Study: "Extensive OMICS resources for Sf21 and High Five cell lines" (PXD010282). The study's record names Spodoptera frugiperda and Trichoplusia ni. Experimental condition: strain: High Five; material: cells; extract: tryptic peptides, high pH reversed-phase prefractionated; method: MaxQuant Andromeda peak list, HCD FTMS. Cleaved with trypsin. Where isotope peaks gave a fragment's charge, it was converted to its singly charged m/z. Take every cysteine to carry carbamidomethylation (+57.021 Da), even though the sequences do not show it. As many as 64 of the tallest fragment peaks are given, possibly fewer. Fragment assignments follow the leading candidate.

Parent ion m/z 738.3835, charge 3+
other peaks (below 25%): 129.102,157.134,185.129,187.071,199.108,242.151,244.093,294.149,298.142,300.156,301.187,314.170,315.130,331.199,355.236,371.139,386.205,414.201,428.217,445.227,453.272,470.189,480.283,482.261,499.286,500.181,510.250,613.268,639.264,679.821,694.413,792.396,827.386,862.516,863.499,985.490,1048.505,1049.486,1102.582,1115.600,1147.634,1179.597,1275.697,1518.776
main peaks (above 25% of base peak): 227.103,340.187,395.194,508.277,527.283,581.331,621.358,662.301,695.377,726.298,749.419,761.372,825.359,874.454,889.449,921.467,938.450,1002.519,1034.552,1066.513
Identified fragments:
y2 +M[+15.9949]K 294.149
y3 +T 395.194
y5 +ED 639.264
y6 +S 726.298
y7 +V 825.359
y8 +I 938.450
y9 +Q 1066.513
y10 +I 1179.597
y13 +PEI 1518.776
b2 +LA 185.129
b3 +E 314.170
b4 +N 428.217
b5 +V 527.283
b7 +PA 695.377
b9 +PE 921.467
b10 +I 1034.552
b11 +I 1147.634
b12 +Q 1275.697
y1-H2O 129.102
y3-CH4SO 331.199
y6-CH4SO 662.301
y7-CH4SO 761.372
y8-CH4SO 874.454
y9-H2O 1048.505
y9-NH3 1049.486
y10-CH4SO 1115.600
b5-NH3 510.250
a2 157.134
a5 499.286
internal PE-CO 199.108
internal PE 227.103
internal IQ 242.151
internal EN 244.093
internal APE 298.142
internal AEN 315.130
internal PEI 340.187
internal IIQ 355.236
internal AENV 414.201
internal PEII 453.272
internal PAPEI 508.277
internal PEIIQ 581.331
internal PAPEII 621.358
internal PEIIQI 694.413
Call: LAENVPAPEIIQIVSEDTM[+15.9949]K (confidence 99%)
Modifications: oxidation on M19
Chemical formula: C96H161N23O34S
Error: -0.5 ppm
Intensity explained: 79%
Cleavages seen: 14 of 19
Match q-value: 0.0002
Protein's organism: Trichoplusia ni
Measured neutral mass: 2212.129 Da
Residues whose order the peaks leave open: L1-A2, P6-A7, P8-E9, E16-D17, M19-K20